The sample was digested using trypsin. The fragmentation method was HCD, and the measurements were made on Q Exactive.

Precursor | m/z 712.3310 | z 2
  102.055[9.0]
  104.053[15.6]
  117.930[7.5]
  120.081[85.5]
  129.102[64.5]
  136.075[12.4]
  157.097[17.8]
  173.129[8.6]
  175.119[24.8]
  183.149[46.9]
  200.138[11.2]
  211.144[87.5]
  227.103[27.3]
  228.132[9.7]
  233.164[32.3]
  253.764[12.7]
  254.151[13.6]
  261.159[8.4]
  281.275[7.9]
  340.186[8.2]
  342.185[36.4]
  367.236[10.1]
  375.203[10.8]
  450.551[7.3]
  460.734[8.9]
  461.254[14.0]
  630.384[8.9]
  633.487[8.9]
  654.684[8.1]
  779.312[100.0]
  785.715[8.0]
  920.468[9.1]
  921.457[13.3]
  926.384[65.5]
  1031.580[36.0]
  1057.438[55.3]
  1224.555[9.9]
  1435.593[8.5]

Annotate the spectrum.
175.119 (y1+), 779.312 (y6+), 926.384 (y7+), 1057.438 (y8+), 157.097 (b1+), 254.151 (b2+), 367.236 (b3+), 129.102 (a1+), 183.149 (internal-PL-CO), 211.144 (internal-PL), 342.185 (internal-PLM), 102.055 (immonium E), 104.053 (immonium M), 120.081 (immonium F)

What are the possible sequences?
{"[Carbamyl]-IPLMFPSMC[Carbamidomethyl]ER": "high, 85%"}

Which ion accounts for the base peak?
The peak at m/z 779.312 is assigned to y6+, which represents the last 6 residues (PSMCER), charge 1+.

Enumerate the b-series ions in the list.
b1, b2 and b3.

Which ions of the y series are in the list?
y1, y6, y7 and y8.